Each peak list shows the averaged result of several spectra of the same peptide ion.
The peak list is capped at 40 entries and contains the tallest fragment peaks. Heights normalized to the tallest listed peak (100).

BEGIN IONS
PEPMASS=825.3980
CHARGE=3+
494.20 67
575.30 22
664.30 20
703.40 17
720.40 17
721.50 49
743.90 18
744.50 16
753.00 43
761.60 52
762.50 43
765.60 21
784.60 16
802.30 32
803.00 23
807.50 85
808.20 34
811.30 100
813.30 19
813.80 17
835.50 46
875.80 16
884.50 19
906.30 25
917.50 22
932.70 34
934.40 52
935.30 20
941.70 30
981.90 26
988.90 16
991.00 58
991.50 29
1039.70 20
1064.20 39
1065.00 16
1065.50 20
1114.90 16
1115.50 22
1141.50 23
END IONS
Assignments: 494.20 -> y4 | 575.30 -> b6-18 | 664.30 -> y6 | 703.40 -> y7-18 or y14-18^2+ | 720.40 -> b15^2+ | 721.50 -> y7 | 835.50 -> y8 | 884.50 -> y18^2+ | 906.30 -> b19^2+ | 917.50 -> y9-17 | 934.40 -> y9 or b20^2+ | 941.70 -> y19^2+ | 981.90 -> b21-18^2+ | 991.00 -> b21^2+ | 1039.70 -> y21-18^2+ | 1115.50 -> b23^2+ | 1141.50 -> b24-18^2+
Peptide: GSSFTLNAGDTATDTTVNGGLFTAR
Match confidence: 0.90
Monoisotopic mass: 2473.1721 Da; Share of listed intensity explained: 43%; Bonds covered: 8 of 24; Source protein: Antigen 43 (flu, P39180); Position in protein: 420-444; Taxon: Escherichia coli

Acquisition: Sample from Escherichia coli. The experiment used CID for fragmentation. Expect fragment mass errors of up to 0.5 m/z.